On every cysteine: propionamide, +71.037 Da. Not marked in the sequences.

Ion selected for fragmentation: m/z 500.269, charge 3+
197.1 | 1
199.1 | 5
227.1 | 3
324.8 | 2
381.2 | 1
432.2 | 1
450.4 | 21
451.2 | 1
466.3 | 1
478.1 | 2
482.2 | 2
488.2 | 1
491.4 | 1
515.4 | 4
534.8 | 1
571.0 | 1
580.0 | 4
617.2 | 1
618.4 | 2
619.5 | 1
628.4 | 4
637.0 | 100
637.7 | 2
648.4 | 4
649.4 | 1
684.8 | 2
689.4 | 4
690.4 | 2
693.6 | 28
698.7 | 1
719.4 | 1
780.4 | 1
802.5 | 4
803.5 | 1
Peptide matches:
- ILNEFYAPFKEK, probability 99%
Modifications: none | Elemental formula: C73H107N15O19 | Share of listed intensity explained: 71% | Backbone bonds with an ion: 5 of 11 | Order not shown by the fragments: F5-A7, P8-K12
Ions assigned: y10(2+) 637.0; y11(2+) 693.6; a2 199.1; y8(2+) 515.4; y9(2+) 580.0; y5 648.4; b2 227.1; y5(2+) 324.8; y5 M+1 649.4

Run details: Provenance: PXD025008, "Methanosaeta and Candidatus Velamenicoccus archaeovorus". Digestion of the proteins employed trypsin. The instrument was LTQ Orbitrap Velos, and the fragmentation method was CID. MS2 resolution: low (0.5 m/z tolerance).